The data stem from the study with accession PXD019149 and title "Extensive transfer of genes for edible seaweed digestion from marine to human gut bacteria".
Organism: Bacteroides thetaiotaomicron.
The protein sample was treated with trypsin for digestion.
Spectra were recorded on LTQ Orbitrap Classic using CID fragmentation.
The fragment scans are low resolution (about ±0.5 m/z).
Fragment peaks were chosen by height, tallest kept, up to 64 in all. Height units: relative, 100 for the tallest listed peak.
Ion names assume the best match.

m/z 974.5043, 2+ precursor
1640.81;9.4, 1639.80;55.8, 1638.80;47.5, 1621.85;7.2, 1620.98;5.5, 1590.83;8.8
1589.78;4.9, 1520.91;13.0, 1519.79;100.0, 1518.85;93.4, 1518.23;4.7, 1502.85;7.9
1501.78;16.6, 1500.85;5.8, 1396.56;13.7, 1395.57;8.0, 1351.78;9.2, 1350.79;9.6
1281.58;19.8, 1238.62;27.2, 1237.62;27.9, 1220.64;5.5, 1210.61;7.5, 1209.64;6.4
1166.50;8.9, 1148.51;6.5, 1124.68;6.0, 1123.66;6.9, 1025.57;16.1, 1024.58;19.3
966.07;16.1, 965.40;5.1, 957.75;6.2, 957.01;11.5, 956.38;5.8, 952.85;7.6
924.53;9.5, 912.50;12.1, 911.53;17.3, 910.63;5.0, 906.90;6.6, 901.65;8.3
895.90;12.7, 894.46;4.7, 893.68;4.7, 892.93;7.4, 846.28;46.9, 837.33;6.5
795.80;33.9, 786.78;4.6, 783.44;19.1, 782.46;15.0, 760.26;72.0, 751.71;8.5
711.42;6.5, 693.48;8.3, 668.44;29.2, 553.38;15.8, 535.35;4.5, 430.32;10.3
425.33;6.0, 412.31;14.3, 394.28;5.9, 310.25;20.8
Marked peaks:
| m/z | ion |
|---|---|
| 310.25 | y2+ +YK |
| 425.33 | y3+ +D |
| 553.38 | y4+ +K |
| 668.44 | y5+ +D |
| 782.46 | y6+ +N |
| 911.53 | y7+ +E |
| 1024.58 | y8+ +I |
| 1123.66 | y9+ +V |
| 1237.62 | y10+ +N |
| 1350.79 | y11+ +I |
| 1518.85 | y13+ +PA |
| 760.26 | y13++ |
| 1589.78 | y14+ +A |
| 795.80 | y14++ |
| 846.28 | y15++ +T |
| 430.32 | b5+ |
| 924.53 | b10+ |
| 1638.80 | b16+ |
| 901.65 | b17++ +Y |
| 535.35 | y4-H2O+ |
| 1220.64 | y10-NH3+ |
| 1500.85 | y13-H2O+ |
| 1501.78 | y13-NH3+ |
| 412.31 | b5-H2O+ |
| 693.48 | b8-H2O+ |
| 1620.98 | b16-H2O+ |
| 1621.85 | b16-NH3+ |
| 912.50 | y7+ iso1 |
| 1124.68 | y9+ iso1 |
| 1238.62 | y10+ iso1 |
| 1351.78 | y11+ iso1 |
| 1502.85 | y13-NH3+ iso1 |
| 1519.79 | y13+ iso1 |
| 1639.80 | b16+ iso1 |
Candidate peptides:
1) TGVTAPAINVIENDKDYK	99%
PTMs: none; Molecular formula: C85H138N22O30; Mass error: -0.4 ppm; Backbone bonds with an ion: 14 of 17; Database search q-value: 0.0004; Protein: Hsp20/alpha crystallin family protein (DW011_06320, A0A0P0FDI3); Taxon: Bacteroides thetaiotaomicron; Precursor neutral mass: 1946.994 Da